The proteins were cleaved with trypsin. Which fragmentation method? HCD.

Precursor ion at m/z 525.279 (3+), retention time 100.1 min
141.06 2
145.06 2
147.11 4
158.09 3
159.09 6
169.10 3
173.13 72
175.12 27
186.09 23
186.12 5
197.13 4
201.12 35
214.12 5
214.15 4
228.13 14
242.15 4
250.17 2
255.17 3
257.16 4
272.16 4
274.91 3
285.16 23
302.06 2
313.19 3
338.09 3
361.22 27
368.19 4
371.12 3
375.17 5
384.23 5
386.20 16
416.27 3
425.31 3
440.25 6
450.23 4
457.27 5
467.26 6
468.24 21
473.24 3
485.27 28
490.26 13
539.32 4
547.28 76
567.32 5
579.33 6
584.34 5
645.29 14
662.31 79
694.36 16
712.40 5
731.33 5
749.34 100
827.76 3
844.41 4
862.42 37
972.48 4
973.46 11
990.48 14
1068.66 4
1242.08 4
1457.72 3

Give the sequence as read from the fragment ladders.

The precursor at m/z 525.279 with charge 3+ has a neutral mass of 1572.815 Da.

y series, read from the C-terminus, starting from water plus a proton (19.018):
y1 175.12: +156.10 = R
y3 361.22: +186.10 = maybe S + V; order not shown
y4 490.26: +129.04 = E
y5 547.28: +57.02 = G
y6 662.31: +115.03 = a mass that would fit D
y7 749.34: +87.03 = S
y8 862.42: +113.08 = L/I
y9 990.48: +128.06 = Q
From the last y ion to the whole peptide (MH+): 583.34 = an open gap

b series from the N-terminal end, starting value H+ (1.007):
b2 201.12: +200.11 = maybe L/I + S, or T + V; order not shown
b3 272.16: +71.04 = A
b4 386.20: +114.04 = N
b5 485.27: +99.07 = V
b6 584.34: +99.07 = V
b7 712.40: +128.06 = Q

Combined: {200.11}ANVVQLS{115.03}GE{186.10}R. These steps give only the mass of each gap. Each L may be isoleucine.

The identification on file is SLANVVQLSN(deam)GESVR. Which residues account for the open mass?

200.11 Da is SL, whose residues add up to 200.116.
115.03 Da is N(deam), whose residues add up to 115.027.
186.10 Da is SV, whose residues add up to 186.100.
Calculated mass 1572.811 Da; observed 1572.815 Da.

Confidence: 99%
Fragment assignments:
y1 175.12
y3 361.22
y4 490.26
y5 547.28
y6 662.31
y7 749.34
y7++ 375.17
y8 862.42
y9 990.48
b2 201.12
b3 272.16
b4 386.20
b5 485.27
b6 584.34
b7 712.40
y1-NH3 158.09
y2-NH3 257.16
y6-NH3 645.29
y7-H2O 731.33
y8-H2O 844.41
y9-H2O 972.48
y9-NH3 973.46
b4-H2O 368.19
b5-H2O 467.26
b5-NH3 468.24
b6-NH3 567.32
a2 173.13
a5 457.27
int(AN) 186.09
int(NV-CO) 186.12
int(NV) 214.12
int(QL-CO) 214.15
int(VQ) 228.13
int(QL) 242.15
int(ANV) 285.16
int(NVV) 313.19
int(ANVV) 384.23